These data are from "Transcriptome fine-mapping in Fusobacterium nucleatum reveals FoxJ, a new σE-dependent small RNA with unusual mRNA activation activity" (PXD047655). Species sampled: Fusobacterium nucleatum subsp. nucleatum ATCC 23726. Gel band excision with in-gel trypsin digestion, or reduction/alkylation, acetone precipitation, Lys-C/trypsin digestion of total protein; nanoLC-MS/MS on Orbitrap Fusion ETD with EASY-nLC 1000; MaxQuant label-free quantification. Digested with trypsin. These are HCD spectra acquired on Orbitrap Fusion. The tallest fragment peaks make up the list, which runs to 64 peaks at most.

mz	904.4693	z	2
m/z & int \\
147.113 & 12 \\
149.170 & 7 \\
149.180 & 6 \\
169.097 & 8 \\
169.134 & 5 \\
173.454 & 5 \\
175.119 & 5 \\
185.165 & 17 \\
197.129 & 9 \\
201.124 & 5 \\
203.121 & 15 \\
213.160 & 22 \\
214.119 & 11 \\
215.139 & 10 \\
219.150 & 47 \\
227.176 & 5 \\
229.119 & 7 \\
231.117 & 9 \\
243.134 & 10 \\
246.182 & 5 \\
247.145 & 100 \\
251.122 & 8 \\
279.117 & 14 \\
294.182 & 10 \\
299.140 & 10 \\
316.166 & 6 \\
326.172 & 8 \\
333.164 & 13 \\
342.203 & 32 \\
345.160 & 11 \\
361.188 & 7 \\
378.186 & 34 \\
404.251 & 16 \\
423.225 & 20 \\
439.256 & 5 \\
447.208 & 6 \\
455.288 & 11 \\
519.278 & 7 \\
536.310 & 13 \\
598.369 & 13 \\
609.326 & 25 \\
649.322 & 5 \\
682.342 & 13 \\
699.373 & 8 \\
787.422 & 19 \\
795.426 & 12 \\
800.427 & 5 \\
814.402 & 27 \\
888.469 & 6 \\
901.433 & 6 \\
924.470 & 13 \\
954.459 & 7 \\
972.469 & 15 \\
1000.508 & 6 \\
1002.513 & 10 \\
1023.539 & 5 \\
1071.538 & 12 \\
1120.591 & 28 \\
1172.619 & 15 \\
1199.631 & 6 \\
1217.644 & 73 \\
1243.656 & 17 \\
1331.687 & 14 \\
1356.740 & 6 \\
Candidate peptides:
1. VFMVNPPVELYDSAVK, probability 99%
Molecular formula: C84H130N18O24S
Precursor mass error: +0.8 ppm
Share of listed intensity explained: 68%
Precursor neutral mass: 1806.924 Da
Interpreted peaks:
| m/z | ion |
|---|---|
| 147.113 | y1 |
| 169.134 | internal PV-CO |
| 197.129 | internal PV |
| 201.124 | internal VE-CO |
| 203.121 | internal MV-CO |
| 214.119 | internal VN |
| 215.139 | internal EL-CO |
| 219.150 | a2 |
| 229.119 | internal VE |
| 231.117 | internal MV |
| 243.134 | internal EL |
| 246.182 | y2 |
| 247.145 | b2 |
| 251.122 | internal FM-CO |
| 279.117 | internal FM |
| 294.182 | internal PPV |
| 326.172 | internal PVE |
| 342.203 | internal VEL |
| 345.160 | internal MVN |
| 378.186 | b3 |
| 404.251 | y4 |
| 423.225 | internal PPVE |
| 439.256 | internal PVEL |
| 519.278 | y5 |
| 536.310 | internal PPVEL |
| 609.326 | y11 2+ |
| 682.342 | y6 |
| 699.373 | internal PPVELY |
| 795.426 | y7 |
| 924.470 | y8 |
| 1023.539 | y9 |
| 1120.591 | y10 |
| 1199.631 | y11-H2O |
| 1217.644 | y11 |
| 1331.687 | y12 |